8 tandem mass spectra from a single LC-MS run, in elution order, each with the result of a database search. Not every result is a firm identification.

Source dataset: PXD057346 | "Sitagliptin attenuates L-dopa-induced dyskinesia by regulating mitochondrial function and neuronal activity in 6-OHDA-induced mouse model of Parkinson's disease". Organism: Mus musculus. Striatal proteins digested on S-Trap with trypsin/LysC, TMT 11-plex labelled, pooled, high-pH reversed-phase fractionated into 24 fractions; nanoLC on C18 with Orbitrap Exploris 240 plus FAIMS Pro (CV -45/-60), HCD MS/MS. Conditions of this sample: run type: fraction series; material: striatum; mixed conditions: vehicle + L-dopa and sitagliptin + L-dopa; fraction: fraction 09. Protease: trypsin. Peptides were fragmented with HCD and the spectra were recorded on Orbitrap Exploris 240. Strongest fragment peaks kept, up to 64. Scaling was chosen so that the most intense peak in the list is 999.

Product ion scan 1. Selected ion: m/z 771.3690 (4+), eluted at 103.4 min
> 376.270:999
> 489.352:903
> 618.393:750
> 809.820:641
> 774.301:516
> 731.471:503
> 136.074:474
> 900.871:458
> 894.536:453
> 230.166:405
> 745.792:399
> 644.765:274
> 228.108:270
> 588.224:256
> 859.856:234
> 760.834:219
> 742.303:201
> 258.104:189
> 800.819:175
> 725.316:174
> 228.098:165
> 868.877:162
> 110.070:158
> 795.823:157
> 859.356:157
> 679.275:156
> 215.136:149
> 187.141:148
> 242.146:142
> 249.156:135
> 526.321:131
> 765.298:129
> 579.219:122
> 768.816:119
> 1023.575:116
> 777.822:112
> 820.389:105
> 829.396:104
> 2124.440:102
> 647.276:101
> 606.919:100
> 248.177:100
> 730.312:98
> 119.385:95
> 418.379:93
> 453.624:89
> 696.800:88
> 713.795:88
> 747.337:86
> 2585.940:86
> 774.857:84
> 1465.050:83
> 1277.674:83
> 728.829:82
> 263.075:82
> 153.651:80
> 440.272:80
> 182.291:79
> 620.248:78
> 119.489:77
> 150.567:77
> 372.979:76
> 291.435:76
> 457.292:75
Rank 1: (tmt)-ARSM(ox)DS(ph)SDLSDGAVTLQEYLELK(tmt)
Assignment confidence: doubtful, 35%
Not ruled out: (tmt)-ARSM(ox)DSS(ph)DLSDGAVTLQEYLELK(tmt), doubtful, 30%; (tmt)-ARS(ph)M(ox)DSSDLSDGAVTLQEYLELK(tmt), doubtful, 30%
From protein: ARF GTPase-activating protein GIT1 (Git1, Q68FF6)
Position in protein: 417-439
Fragment annotation under the best match:
> 376.270:999 [y1]
> 489.352:903 [y2]
> 618.393:750 [y3]
> 809.820:641 [b13++]
> 774.301:516 [b12++]
> 731.471:503 [y4]
> 136.074:474 [immonium Y]
> 900.871:458 [b15-H2O++]
> 894.536:453 [y5]
> 230.166:405 [cleaved tag]
> 745.792:399 [b11++]
> 644.765:274 [b9++]
> 228.108:270 [?]
> 588.224:256 [b8++]
> 859.856:234 [b14++ isotope]
> 760.834:219 [b13-H3PO4++]
> 742.303:201 [?]
> 258.104:189 [int. QE]
> 800.819:175 [b13-H2O++]
> 725.316:174 [b12-H3PO4++]
> 228.098:165 [?]
> 868.877:162 [?]
> 110.070:158 [?]
> 795.823:157 [?]
> 859.356:157 [b14++]
> 679.275:156 [b10-H2O++]
> 215.136:149 [int. TL]
> 187.141:148 [int. TL-CO]
> 242.146:142 [int. LQ]
> 249.156:135 [?]
> 526.321:131 [b3-H2O]
> 765.298:129 [b12-H2O++]
> 579.219:122 [b8-H2O++]
> 768.816:119 [?]
> 1023.575:116 [y6]
> 777.822:112 [?]
> 820.389:105 [?]
> 829.396:104 [?]
> 2124.440:102 [?]
> 647.276:101 [?]
> 606.919:100 [?]
> 248.177:100 [?]
> 730.312:98 [?]
> 119.385:95 [?]
> 418.379:93 [?]
> 453.624:89 [?]
> 696.800:88 [b11-H3PO4++]
> 713.795:88 [?]
> 747.337:86 [?]
> 2585.940:86 [?]
> 774.857:84 [?]
> 1465.050:83 [?]
> 1277.674:83 [?]
> 728.829:82 [?]
> 263.075:82 [?]
> 153.651:80 [?]
> 440.272:80 [b2-NH3]
> 182.291:79 [?]
> 620.248:78 [?]
> 119.489:77 [?]
> 150.567:77 [?]
> 372.979:76 [?]
> 291.435:76 [?]
> 457.292:75 [?]

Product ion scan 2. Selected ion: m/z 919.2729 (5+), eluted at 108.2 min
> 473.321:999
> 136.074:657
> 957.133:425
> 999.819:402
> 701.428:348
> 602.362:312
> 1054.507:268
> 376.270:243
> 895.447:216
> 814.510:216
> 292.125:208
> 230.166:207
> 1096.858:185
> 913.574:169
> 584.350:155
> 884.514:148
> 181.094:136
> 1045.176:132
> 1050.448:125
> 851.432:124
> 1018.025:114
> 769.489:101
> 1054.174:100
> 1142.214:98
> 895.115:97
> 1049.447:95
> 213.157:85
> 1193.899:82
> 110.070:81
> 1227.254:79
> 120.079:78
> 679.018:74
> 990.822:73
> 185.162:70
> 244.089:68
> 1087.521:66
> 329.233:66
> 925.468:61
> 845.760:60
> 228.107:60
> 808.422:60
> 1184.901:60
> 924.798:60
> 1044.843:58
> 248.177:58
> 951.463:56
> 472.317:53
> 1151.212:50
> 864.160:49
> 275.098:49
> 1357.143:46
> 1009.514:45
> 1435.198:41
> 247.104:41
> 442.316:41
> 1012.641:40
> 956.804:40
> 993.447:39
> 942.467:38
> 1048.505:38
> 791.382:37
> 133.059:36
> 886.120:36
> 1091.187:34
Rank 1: (tmt)-VLVLDDTNHERERLDQLFEMADQYQYQVVLVEPK(tmt) isolated at M+1
Assignment confidence: fairly confident, 95%
Calculated monoisotopic mass: 4590.3834 Da
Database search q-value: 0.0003
From protein: 2',3'-cyclic-nucleotide 3'-phosphodiesterase (Cnp, P16330)
Position in protein: 117-150
Fragment annotation:
> 473.321:999 [y2]
> 136.074:657 [immonium Y]
> 957.133:425 [b22+++]
> 999.819:402 [b23+++]
> 701.428:348 [y4]
> 602.362:312 [y3]
> 1054.507:268 [b24+++ isotope]
> 376.270:243 [y1]
> 895.447:216 [b20+++ isotope]
> 814.510:216 [y5]
> 292.125:208 [int. QY]
> 230.166:207 [cleaved tag]
> 1096.858:185 [b25+++]
> 913.574:169 [y6]
> 584.350:155 [y3-H2O]
> 884.514:148 [b6]
> 181.094:136 [?]
> 1045.176:132 [?]
> 1050.448:125 [?]
> 851.432:124 [b19+++]
> 1018.025:114 [b15++]
> 769.489:101 [b5]
> 1054.174:100 [b24+++]
> 1142.214:98 [?]
> 895.115:97 [b20+++]
> 1049.447:95 [?]
> 213.157:85 [int. LV]
> 1193.899:82 [b27+++]
> 110.070:81 [immonium H]
> 1227.254:79 [?]
> 120.079:78 [immonium F]
> 679.018:74 [b15+++]
> 990.822:73 [?]
> 185.162:70 [int. LV-CO]
> 244.089:68 [int. DQ]
> 1087.521:66 [?]
> 329.233:66 [b1]
> 925.468:61 [?]
> 845.760:60 [?]
> 228.107:60 [?]
> 808.422:60 [b18+++]
> 1184.901:60 [?]
> 924.798:60 [?]
> 1044.843:58 [?]
> 248.177:58 [?]
> 951.463:56 [?]
> 472.317:53 [?]
> 1151.212:50 [b26+++]
> 864.160:49 [?]
> 275.098:49 [?]
> 1357.143:46 [?]
> 1009.514:45 [b15-NH3++]
> 1435.198:41 [b22++]
> 247.104:41 [?]
> 442.316:41 [b2]
> 1012.641:40 [y7]
> 956.804:40 [?]
> 993.447:39 [?]
> 942.467:38 [?]
> 1048.505:38 [?]
> 791.382:37 [?]
> 133.059:36 [?]
> 886.120:36 [?]
> 1091.187:34 [?]

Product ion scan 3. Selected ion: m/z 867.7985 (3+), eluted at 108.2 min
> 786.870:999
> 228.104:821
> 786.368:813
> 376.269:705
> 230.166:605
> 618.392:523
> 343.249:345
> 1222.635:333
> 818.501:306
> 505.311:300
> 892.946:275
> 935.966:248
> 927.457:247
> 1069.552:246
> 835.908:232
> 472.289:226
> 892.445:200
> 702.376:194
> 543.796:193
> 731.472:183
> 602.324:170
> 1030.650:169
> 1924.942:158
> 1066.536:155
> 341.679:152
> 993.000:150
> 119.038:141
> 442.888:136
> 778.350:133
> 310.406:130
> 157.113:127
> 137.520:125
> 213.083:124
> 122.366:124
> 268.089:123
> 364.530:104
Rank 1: (tmt)-IETELRDIC(cam)N(-nh3)DVLSLLEK(tmt)
Assignment confidence: leaning, 70%
Not ruled out: something unlisted, doubtful, 30%
Fragment annotation:
> 786.870:999 [b11++ isotope]
> 228.104:821 [?]
> 786.368:813 [b11++]
> 376.269:705 [y1]
> 230.166:605 [cleaved tag]
> 618.392:523 [y3]
> 343.249:345 [b1]
> 1222.635:333 [?]
> 818.501:306 [y5]
> 505.311:300 [y2]
> 892.946:275 [b13++ isotope]
> 935.966:248 [b14++]
> 927.457:247 [?]
> 1069.552:246 [b7-NH3]
> 835.908:232 [b12++]
> 472.289:226 [b2]
> 892.445:200 [b13++]
> 702.376:194 [b4]
> 543.796:193 [b7++]
> 731.472:183 [y4]
> 602.324:170 [?]
> 1030.650:169 [y7]
> 1924.942:158 [?]
> 1066.536:155 [?]
> 341.679:152 [?]
> 993.000:150 [?]
> 119.038:141 [?]
> 442.888:136 [?]
> 778.350:133 [?]
> 310.406:130 [?]
> 157.113:127 [?]
> 137.520:125 [?]
> 213.083:124 [?]
> 122.366:124 [?]
> 268.089:123 [?]
> 364.530:104 [?]

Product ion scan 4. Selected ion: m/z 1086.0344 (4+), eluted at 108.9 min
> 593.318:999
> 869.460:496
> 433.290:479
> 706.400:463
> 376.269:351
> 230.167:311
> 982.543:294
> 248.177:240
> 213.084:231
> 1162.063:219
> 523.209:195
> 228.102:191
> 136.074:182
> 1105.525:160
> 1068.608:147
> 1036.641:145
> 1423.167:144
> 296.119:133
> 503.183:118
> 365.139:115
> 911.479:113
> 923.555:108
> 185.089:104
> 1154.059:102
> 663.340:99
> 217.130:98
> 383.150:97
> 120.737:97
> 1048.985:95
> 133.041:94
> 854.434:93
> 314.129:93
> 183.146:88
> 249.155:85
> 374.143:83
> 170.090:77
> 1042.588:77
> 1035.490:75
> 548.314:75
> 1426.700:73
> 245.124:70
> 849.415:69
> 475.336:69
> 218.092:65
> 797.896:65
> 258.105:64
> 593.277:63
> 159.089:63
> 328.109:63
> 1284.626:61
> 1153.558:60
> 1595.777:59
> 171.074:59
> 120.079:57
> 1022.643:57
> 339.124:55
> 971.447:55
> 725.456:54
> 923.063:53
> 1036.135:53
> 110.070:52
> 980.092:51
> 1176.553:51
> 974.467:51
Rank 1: (tmt)-NMQEPIALHEMDTSNGVLLPFYDPDTSIIYLC(cam)GK(tmt) isolated at M+1
Assignment confidence: fairly confident, 90%
Calculated monoisotopic mass: 4339.1620 Da
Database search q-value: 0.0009
From protein: Coronin-1C (Coro1c, Q9WUM4)
Position in protein: 252-285
Fragment annotation:
> 593.318:999 [y3]
> 869.460:496 [y5]
> 433.290:479 [y2]
> 706.400:463 [y4]
> 376.269:351 [y1]
> 230.167:311 [cleaved tag]
> 982.543:294 [y6]
> 248.177:240 [?]
> 213.084:231 [int. DP]
> 1162.063:219 [b19++]
> 523.209:195 [int. PFYD]
> 228.102:191 [?]
> 136.074:182 [immonium Y]
> 1105.525:160 [b18++]
> 1068.608:147 [?]
> 1036.641:145 [?]
> 1423.167:144 [b23++]
> 296.119:133 [int. PDT-H2O]
> 503.183:118 [?]
> 365.139:115 [?]
> 911.479:113 [?]
> 923.555:108 [?]
> 185.089:104 [int. DP-CO]
> 1154.059:102 [b19-NH3++ isotope]
> 663.340:99 [?]
> 217.130:98 [int. PF-CO]
> 383.150:97 [?]
> 120.737:97 [?]
> 1048.985:95 [b17++]
> 133.041:94 [immonium C(cam)]
> 854.434:93 [?]
> 314.129:93 [int. PDT]
> 183.146:88 [?]
> 249.155:85 [?]
> 374.143:83 [?]
> 170.090:77 [?]
> 1042.588:77 [?]
> 1035.490:75 [?]
> 548.314:75 [y7++]
> 1426.700:73 [?]
> 245.124:70 [int. PF]
> 849.415:69 [?]
> 475.336:69 [?]
> 218.092:65 [?]
> 797.896:65 [?]
> 258.105:64 [int. QE]
> 593.277:63 [?]
> 159.089:63 [?]
> 328.109:63 [int. DPD]
> 1284.626:61 [?]
> 1153.558:60 [b19-NH3++]
> 1595.777:59 [?]
> 171.074:59 [?]
> 120.079:57 [immonium F]
> 1022.643:57 [?]
> 339.124:55 [?]
> 971.447:55 [?]
> 725.456:54 [?]
> 923.063:53 [?]
> 1036.135:53 [?]
> 110.070:52 [immonium H]
> 980.092:51 [?]
> 1176.553:51 [?]
> 974.467:51 [?]

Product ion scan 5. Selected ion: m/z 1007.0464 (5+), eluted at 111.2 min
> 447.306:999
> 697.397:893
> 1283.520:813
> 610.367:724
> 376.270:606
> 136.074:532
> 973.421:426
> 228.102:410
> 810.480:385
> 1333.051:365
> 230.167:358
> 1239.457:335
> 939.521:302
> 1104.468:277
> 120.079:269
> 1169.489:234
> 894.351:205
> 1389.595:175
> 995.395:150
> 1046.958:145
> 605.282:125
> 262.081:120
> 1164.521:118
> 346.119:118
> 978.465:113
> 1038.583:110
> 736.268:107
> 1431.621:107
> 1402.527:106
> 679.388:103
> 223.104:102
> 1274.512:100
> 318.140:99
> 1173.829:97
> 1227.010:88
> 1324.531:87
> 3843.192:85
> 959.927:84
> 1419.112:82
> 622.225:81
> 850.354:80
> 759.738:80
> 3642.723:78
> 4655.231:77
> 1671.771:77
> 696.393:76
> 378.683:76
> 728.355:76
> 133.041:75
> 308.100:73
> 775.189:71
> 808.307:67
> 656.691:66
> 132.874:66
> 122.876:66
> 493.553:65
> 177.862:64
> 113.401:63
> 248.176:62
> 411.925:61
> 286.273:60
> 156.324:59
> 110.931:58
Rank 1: (tmt)-TC(cam)NC(cam)ETEDYGEK(tmt)FDENDVITC(cam)FANFETDEVELSYAK(tmt) isolated at M+1
Assignment confidence: tentative, 60%
Not ruled out: (tmt)-TC(cam)NC(cam)ETEDYGEK(tmt)FDENDVITC(cam)FAN(deam)FETDEVELSYAK(tmt), doubtful, 35%
From protein: Heterogeneous nuclear ribonucleoprotein U (Hnrnpu, Q8VEK3)
Position in protein: 364-399
Fragment annotation under the best match:
> 447.306:999 [y2]
> 697.397:893 [y4]
> 1283.520:813 [b17++]
> 610.367:724 [y3]
> 376.270:606 [y1]
> 136.074:532 [immonium Y]
> 973.421:426 [b12++]
> 228.102:410 [?]
> 810.480:385 [y5]
> 1333.051:365 [b18++]
> 230.167:358 [cleaved tag]
> 1239.457:335 [b8]
> 939.521:302 [y6]
> 1104.468:277 [b14++]
> 120.079:269 [immonium F]
> 1169.489:234 [?]
> 894.351:205 [b5]
> 1389.595:175 [b19++]
> 995.395:150 [b6]
> 1046.958:145 [b13++]
> 605.282:125 [b3]
> 262.081:120 [int. TC(cam)]
> 1164.521:118 [?]
> 346.119:118 [int. TED]
> 978.465:113 [?]
> 1038.583:110 [y7]
> 736.268:107 [?]
> 1431.621:107 [?]
> 1402.527:106 [b9]
> 679.388:103 [y4-H2O]
> 223.104:102 [?]
> 1274.512:100 [b17-H2O++]
> 318.140:99 [?]
> 1173.829:97 [?]
> 1227.010:88 [?]
> 1324.531:87 [b18-NH3++]
> 3843.192:85 [?]
> 959.927:84 [?]
> 1419.112:82 [?]
> 622.225:81 [?]
> 850.354:80 [?]
> 759.738:80 [?]
> 3642.723:78 [?]
> 4655.231:77 [?]
> 1671.771:77 [?]
> 696.393:76 [?]
> 378.683:76 [?]
> 728.355:76 [?]
> 133.041:75 [immonium C(cam)]
> 308.100:73 [int. C(cam)F]
> 775.189:71 [?]
> 808.307:67 [?]
> 656.691:66 [?]
> 132.874:66 [?]
> 122.876:66 [?]
> 493.553:65 [?]
> 177.862:64 [?]
> 113.401:63 [?]
> 248.176:62 [?]
> 411.925:61 [?]
> 286.273:60 [?]
> 156.324:59 [?]
> 110.931:58 [?]

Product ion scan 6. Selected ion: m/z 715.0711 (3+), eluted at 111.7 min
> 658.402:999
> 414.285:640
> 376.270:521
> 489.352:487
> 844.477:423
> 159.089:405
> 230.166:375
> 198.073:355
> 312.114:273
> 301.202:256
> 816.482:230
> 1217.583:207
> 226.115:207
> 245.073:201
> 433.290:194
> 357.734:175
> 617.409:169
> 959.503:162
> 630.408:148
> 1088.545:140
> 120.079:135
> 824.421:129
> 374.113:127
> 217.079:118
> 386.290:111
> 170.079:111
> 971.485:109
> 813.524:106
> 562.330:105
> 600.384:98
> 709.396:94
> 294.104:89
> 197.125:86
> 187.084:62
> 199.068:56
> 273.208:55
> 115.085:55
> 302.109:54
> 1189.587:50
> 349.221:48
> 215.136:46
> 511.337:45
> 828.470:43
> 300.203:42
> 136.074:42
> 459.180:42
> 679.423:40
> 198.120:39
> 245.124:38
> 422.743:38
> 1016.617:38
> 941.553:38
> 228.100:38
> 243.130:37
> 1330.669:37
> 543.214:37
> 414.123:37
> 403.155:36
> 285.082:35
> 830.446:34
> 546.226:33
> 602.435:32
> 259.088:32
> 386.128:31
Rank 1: (tmt)-ALPFWN(deam)EEIVPQIK(tmt)
Assignment confidence: confident, 99%
Calculated monoisotopic mass: 2142.2131 Da
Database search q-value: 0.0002
From protein: Phosphoglycerate mutase 1 (Pgam1, Q9DBJ1)
Position in protein: 163-176
Fragment annotation:
> 658.402:999 [b4]
> 414.285:640 [b2]
> 376.270:521 [y1]
> 489.352:487 [y2]
> 844.477:423 [b5]
> 159.089:405 [immonium W]
> 230.166:375 [cleaved tag]
> 198.073:355 [?]
> 312.114:273 [?]
> 301.202:256 [b1]
> 816.482:230 [a5]
> 1217.583:207 [b8]
> 226.115:207 [int. PQ]
> 245.073:201 [int. N(deam)E]
> 433.290:194 [?]
> 357.734:175 [y4++]
> 617.409:169 [y3]
> 959.503:162 [b6]
> 630.408:148 [a4]
> 1088.545:140 [b7]
> 120.079:135 [immonium F]
> 824.421:129 [?]
> 374.113:127 [int. N(deam)EE]
> 217.079:118 [int. N(deam)E-CO]
> 386.290:111 [a2]
> 170.079:111 [?]
> 971.485:109 [?]
> 813.524:106 [y5]
> 562.330:105 [?]
> 600.384:98 [y3-NH3]
> 709.396:94 [p-NH3+++]
> 294.104:89 [?]
> 197.125:86 [int. VP]
> 187.084:62 [?]
> 199.068:56 [?]
> 273.208:55 [a1]
> 115.085:55 [?]
> 302.109:54 [int. WN(deam)]
> 1189.587:50 [a8]
> 349.221:48 [y4-NH3++]
> 215.136:46 [int. EI-CO]
> 511.337:45 [b3]
> 828.470:43 [?]
> 300.203:42 [?]
> 136.074:42 [?]
> 459.180:42 [?]
> 679.423:40 [?]
> 198.120:39 [int. PQ-CO]
> 245.124:38 [int. PF]
> 422.743:38 [?]
> 1016.617:38 [?]
> 941.553:38 [?]
> 228.100:38 [?]
> 243.130:37 [int. EI]
> 1330.669:37 [b9]
> 543.214:37 [?]
> 414.123:37 [?]
> 403.155:36 [?]
> 285.082:35 [?]
> 830.446:34 [?]
> 546.226:33 [int. PFWN(deam)]
> 602.435:32 [?]
> 259.088:32 [int. EE]
> 386.128:31 [?]

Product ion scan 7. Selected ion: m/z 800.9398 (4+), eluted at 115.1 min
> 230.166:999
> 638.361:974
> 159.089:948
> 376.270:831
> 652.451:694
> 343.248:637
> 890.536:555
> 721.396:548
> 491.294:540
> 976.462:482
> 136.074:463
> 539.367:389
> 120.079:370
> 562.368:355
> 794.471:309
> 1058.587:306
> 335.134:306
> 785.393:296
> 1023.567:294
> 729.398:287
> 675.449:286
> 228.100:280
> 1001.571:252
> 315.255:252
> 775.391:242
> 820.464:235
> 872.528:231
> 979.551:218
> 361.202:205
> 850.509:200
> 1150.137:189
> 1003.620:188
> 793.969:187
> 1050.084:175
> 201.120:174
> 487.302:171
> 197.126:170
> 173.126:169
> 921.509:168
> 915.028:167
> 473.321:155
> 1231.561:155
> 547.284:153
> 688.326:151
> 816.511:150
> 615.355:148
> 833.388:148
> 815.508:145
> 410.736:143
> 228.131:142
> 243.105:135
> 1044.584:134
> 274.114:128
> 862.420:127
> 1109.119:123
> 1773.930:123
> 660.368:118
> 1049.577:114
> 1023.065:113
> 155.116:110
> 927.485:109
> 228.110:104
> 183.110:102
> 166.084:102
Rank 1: (tmt)-IPVLYGEVEK(tmt)LEESAVTVM(ox)FDK(tmt) isolated at M+1
Assignment confidence: confident, 99%
Calculated monoisotopic mass: 3198.7706 Da
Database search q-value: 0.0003
From protein: Methionine adenosyltransferase 2 subunit beta (Mat2b, Q99LB6)
Position in protein: 182-203
Fragment annotation:
> 230.166:999 [cleaved tag]
> 638.361:974 [y3]
> 159.089:948 [?]
> 376.270:831 [y1]
> 652.451:694 [b4]
> 343.248:637 [b1]
> 890.536:555 [?]
> 721.396:548 [y4-CH4SO]
> 491.294:540 [y2]
> 976.462:482 [?]
> 136.074:463 [immonium Y]
> 539.367:389 [b3]
> 120.079:370 [immonium F]
> 562.368:355 [?]
> 794.471:309 [b10++ isotope]
> 1058.587:306 [b15++]
> 335.134:306 [?]
> 785.393:296 [y4]
> 1023.567:294 [b14++ isotope]
> 729.398:287 [?]
> 675.449:286 [?]
> 228.100:280 [?]
> 1001.571:252 [b7]
> 315.255:252 [a1]
> 775.391:242 [?]
> 820.464:235 [y5-CH4SO]
> 872.528:231 [b6]
> 979.551:218 [b13++]
> 361.202:205 [?]
> 850.509:200 [b11++]
> 1150.137:189 [b17-NH3++]
> 1003.620:188 [?]
> 793.969:187 [b10++]
> 1050.084:175 [b15-H2O++ isotope]
> 201.120:174 [int. VT]
> 487.302:171 [int. EK(tmt)]
> 197.126:170 [int. PV]
> 173.126:169 [int. VT-CO]
> 921.509:168 [y6-CH4SO]
> 915.028:167 [b12++]
> 473.321:155 [?]
> 1231.561:155 [?]
> 547.284:153 [?]
> 688.326:151 [?]
> 816.511:150 [b5 isotope]
> 615.355:148 [?]
> 833.388:148 [?]
> 815.508:145 [b5]
> 410.736:143 [?]
> 228.131:142 [?]
> 243.105:135 [?]
> 1044.584:134 [?]
> 274.114:128 [?]
> 862.420:127 [?]
> 1109.119:123 [?]
> 1773.930:123 [?]
> 660.368:118 [?]
> 1049.577:114 [b15-H2O++]
> 1023.065:113 [b14++]
> 155.116:110 [?]
> 927.485:109 [?]
> 228.110:104 [?]
> 183.110:102 [int. VT-H2O]
> 166.084:102 [?]

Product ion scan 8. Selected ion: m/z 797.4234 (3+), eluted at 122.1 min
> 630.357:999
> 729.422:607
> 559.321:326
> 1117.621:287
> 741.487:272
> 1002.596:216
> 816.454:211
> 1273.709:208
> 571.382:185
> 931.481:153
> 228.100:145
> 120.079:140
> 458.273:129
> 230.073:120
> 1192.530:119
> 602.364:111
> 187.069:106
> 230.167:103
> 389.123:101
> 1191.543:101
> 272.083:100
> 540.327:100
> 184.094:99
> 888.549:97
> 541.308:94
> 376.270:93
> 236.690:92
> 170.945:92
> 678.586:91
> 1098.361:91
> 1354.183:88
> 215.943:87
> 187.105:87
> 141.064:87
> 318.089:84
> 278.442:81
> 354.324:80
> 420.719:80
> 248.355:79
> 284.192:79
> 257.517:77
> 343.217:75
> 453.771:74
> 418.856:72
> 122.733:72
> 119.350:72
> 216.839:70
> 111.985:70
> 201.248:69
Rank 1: (tmt)-DLTAVSN(deam)NAGVDNFGLGLLLR isolated at M+1
Assignment confidence: leaning, 80%
Not ruled out: (tmt)-DLTAVSN(deam)N(deam)AGVDNFGLGLLLR, doubtful, 5%; something unlisted, doubtful, 15%
From protein: Succinyl-CoA:3-ketoacid coenzyme A transferase 1, mitochondrial (Oxct1, Q9D0K2)
Position in protein: 84-104
Fragment annotation under the best match:
> 630.357:999 [b4]
> 729.422:607 [b5]
> 559.321:326 [b3]
> 1117.621:287 [y10]
> 741.487:272 [y7]
> 1002.596:216 [y9]
> 816.454:211 [b6]
> 1273.709:208 [y12]
> 571.382:185 [y5]
> 931.481:153 [b7]
> 228.100:145 [?]
> 120.079:140 [immonium F]
> 458.273:129 [b2]
> 230.073:120 [int. N(deam)N]
> 1192.530:119 [?]
> 602.364:111 [a4]
> 187.069:106 [?]
> 230.167:103 [cleaved tag]
> 389.123:101 [?]
> 1191.543:101 [?]
> 272.083:100 [?]
> 540.327:100 [?]
> 184.094:99 [?]
> 888.549:97 [y8]
> 541.308:94 [b3-H2O]
> 376.270:93 [?]
> 236.690:92 [?]
> 170.945:92 [?]
> 678.586:91 [?]
> 1098.361:91 [?]
> 1354.183:88 [?]
> 215.943:87 [?]
> 187.105:87 [int. VS]
> 141.064:87 [?]
> 318.089:84 [?]
> 278.442:81 [?]
> 354.324:80 [?]
> 420.719:80 [?]
> 248.355:79 [?]
> 284.192:79 [int. LGL]
> 257.517:77 [?]
> 343.217:75 [?]
> 453.771:74 [?]
> 418.856:72 [?]
> 122.733:72 [?]
> 119.350:72 [?]
> 216.839:70 [?]
> 111.985:70 [?]
> 201.248:69 [?]